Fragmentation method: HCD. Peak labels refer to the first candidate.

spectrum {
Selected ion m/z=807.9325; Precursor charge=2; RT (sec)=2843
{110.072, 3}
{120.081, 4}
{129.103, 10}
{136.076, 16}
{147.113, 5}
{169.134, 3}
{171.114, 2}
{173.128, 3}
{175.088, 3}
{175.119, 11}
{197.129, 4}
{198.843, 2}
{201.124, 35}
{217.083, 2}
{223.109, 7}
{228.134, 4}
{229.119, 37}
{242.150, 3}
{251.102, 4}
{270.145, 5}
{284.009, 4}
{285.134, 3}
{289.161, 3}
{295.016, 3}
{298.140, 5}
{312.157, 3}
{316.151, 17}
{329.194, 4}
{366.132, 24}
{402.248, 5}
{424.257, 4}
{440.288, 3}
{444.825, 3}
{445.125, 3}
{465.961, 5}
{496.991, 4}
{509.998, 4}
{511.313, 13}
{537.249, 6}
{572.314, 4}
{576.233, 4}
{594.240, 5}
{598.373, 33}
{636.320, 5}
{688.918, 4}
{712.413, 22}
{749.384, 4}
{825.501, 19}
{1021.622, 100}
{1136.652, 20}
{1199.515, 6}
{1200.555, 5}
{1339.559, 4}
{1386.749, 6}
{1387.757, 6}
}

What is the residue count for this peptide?
14 residues long.

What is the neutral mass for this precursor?
1613.850 Da = 2 × (m/z − 1.00728).

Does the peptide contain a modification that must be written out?
None to report.

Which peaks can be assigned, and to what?
175.119	y1 +R
289.161	y2 +N
402.248	y3 +L
598.373	y5 +PV
712.413	y6 +N
825.501	y7 +L
1021.622	y9 +PV
511.313	y9^2
1136.652	y10 +D
1386.749	y12 +SY
229.119	b2 +VE
316.151	b3 +S
594.240	b5 +YD
749.384	y13-H2O^2
298.140	b3-H2O
576.233	b5-H2O
201.124	a2
169.134	int PV-CO
197.129	int PV
217.083	int ES
223.109	int SY-CO
228.134	int LN
251.102	int SY
312.157	int DPV
366.132	int SYD
424.257	int PVLN
136.076	immonium Y
1387.757	y12 M+1

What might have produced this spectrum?
VESYDPVLNPVLNR
Chance of being right: 99%
Competing matches: none